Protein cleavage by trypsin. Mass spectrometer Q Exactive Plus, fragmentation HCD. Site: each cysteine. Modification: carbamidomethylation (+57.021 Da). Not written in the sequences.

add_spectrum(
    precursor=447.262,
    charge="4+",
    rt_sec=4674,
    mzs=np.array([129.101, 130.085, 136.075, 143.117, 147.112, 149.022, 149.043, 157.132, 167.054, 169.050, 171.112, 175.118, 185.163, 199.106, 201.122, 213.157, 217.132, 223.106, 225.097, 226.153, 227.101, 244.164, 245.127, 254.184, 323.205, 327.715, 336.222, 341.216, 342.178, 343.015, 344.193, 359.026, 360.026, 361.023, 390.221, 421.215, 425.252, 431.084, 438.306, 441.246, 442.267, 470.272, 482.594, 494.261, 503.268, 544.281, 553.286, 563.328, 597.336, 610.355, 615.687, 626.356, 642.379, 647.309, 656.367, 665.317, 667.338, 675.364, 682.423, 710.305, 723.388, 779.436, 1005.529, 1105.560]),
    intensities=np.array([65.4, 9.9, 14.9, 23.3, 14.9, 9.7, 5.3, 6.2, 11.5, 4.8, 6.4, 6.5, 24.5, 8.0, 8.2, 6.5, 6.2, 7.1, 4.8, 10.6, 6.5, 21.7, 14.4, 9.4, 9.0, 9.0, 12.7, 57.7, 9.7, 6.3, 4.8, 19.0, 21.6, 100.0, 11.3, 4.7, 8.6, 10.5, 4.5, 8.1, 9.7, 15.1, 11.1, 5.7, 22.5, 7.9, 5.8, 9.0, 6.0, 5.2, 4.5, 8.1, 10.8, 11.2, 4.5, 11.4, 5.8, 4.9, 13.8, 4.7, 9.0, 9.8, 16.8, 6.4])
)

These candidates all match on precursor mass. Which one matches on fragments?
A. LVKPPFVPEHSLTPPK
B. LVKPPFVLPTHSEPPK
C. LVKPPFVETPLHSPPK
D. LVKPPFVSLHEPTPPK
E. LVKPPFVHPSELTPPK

A - LVKPPFVPEHSLTPPK.

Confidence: 99%
Fragment annotation:
- y1 +K, 147.11
- y2 +P, 244.16
- y3 +P, 341.22
- y3++, 171.11
- y4 +T, 442.27
- y6 +SL, 642.38
- y7 +H, 779.44
- y7++, 390.22
- y9 +PE, 1005.53
- y9++, 503.27
- y13++, 723.39
- y13+++, 482.59
- b2 +LV, 213.16
- b4 +KP, 438.31
- b6 +PF, 682.42
- y1-H2O, 129.10
- y1-NH3, 130.09
- y2-H2O, 226.15
- y3-H2O, 323.21
- y9-H2O++, 494.26
- a2, 185.16
- internal-PPF, 342.18
- internal-PFV, 344.19
- internal-PPFV, 441.25
- internal-KPPF, 470.27
- internal-PEHSLT, 665.32
- internal-PPFVPE, 667.34